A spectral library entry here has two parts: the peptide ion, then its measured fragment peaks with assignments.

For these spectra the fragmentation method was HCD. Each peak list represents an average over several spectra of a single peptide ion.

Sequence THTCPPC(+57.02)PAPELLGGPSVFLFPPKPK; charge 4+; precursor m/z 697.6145
    [195.088, 22]
    [199.107, 119] [internal PE-CO]
    [212.139, 35]
    [226.154, 107] [y2-H2O]
    [227.102, 400] [internal PE]
    [233.164, 23]
    [234.144, 32]
    [239.114, 115] [b2]
    [243.133, 24] [internal EL]
    [244.165, 147] [y2]
    [256.617, 161]
    [258.090, 27] [internal PC(+57.02)]
    [270.615, 85] [b5++]
    [283.686, 27] [y5++]
    [297.127, 31]
    [305.144, 25]
    [310.136, 23] [b6-H2O++]
    [319.142, 166] [b6++]
    [323.207, 297] [internal PPK]
    [327.148, 56]
    [327.655, 247]
    [329.126, 25] [internal C(+57.02)PA]
    [340.188, 412] [internal PEL]
    [353.652, 77]
    [355.143, 129] [internal PPC(+57.02)]
    [372.260, 37] [y3]
    [380.191, 41]
    [385.159, 53]
    [390.151, 29] [b7-H2O++]
    [395.192, 39] [internal PAPE]
    [397.208, 48]
    [398.206, 25]
    [399.156, 166] [b7++]
    [402.178, 66]
    [416.731, 33]
    [425.160, 50] [b4-H2O]
    [425.276, 58]
    [438.271, 31]
    [443.170, 117] [b4]
    [447.685, 47] [b8++]
    [453.269, 93] [internal PELL]
    [467.170, 30]
    [469.311, 72] [y4]
    [482.297, 28]
    [483.205, 26] [b9++]
    [495.237, 33]
    [508.277, 34] [internal PAPEL]
    [510.294, 37] [internal PELLG]
    [522.214, 63] [b5-H2O]
    [523.231, 103] [internal PPC(+57.02)PA]
    [539.319, 24]
    [540.223, 378] [b5]
    [548.352, 41]
    [566.365, 1000] [y5]
    [608.687, 43]
    [621.360, 28] [internal PAPELL]
    [637.277, 70] [b6]
    [654.303, 24]
    [685.892, 57] [y13++]
    [686.395, 74] [y13++ M+1]
    [688.290, 34]
    [706.295, 271]
    [713.434, 240] [y6]
    [733.387, 35]
    [742.431, 36] [y14++]
    [742.935, 50] [y14++ M+1]
    [751.398, 28]
    [769.311, 38] [a7]
    [779.294, 76] [b7-H2O]
    [795.293, 24]
    [797.306, 535] [b7]
    [798.975, 50] [y15++]
    [805.434, 24]
    [826.518, 85] [y7]
    [832.450, 49]
    [836.476, 40]
    [850.464, 49]
    [863.510, 22]
    [903.515, 24] [y17-NH3++]
    [912.028, 352] [y17++]
    [912.527, 461] [y17++ M+1]
    [947.384, 22] [b9-H2O]
    [965.393, 105] [b9]
    [973.585, 155] [y8]
    [979.529, 33]
    [996.071, 41] [y19++]
    [996.575, 81] [y19++ M+1]
    [997.534, 93]
    [1046.649, 26]
    [1072.653, 36] [y9]
    [1110.617, 37]
    [1239.689, 31]
    [1240.675, 21]
    [1256.742, 130] [y11]
    [1257.726, 183] [y11 M+1]
    [1313.761, 119] [y12]
    [1370.782, 338] [y13]
    [1483.869, 111] [y14]
    [1596.948, 37] [y15]
    [1597.959, 41] [y15 M+1]
ID confidence: 99%